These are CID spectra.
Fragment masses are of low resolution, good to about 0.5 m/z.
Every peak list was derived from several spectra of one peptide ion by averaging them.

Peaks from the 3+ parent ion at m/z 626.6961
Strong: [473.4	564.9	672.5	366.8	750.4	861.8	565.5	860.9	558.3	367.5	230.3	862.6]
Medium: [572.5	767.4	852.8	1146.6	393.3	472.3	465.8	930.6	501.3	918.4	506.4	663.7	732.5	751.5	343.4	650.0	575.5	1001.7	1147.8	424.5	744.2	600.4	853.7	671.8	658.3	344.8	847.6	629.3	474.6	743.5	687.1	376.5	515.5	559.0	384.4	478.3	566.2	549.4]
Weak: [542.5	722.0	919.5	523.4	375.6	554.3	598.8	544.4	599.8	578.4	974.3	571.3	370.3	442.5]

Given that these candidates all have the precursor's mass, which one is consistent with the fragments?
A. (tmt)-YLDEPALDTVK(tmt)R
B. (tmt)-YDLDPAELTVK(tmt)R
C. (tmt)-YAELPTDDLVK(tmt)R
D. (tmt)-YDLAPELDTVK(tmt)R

(tmt)-YLDEPALDTVK(tmt)R, labeled A. The b and y ions that match come to 14 for A, 9 for B, 5 for C and 10 for D.

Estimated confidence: 99%
Labelled peaks: y4++ at 366.8, b1 at 393.3, y5++ or b5++ at 424.5, a2 at 478.3, b2 at 506.4, y8++ at 564.9, y9++ at 629.3, y10++ at 687.1, y4 at 732.5, y11++ at 743.5, b4 at 750.4, b4 iso1 at 751.5, y5 at 847.6, b11++ at 852.8, b6 at 918.4, b6 iso1 at 919.5, b8 at 1146.6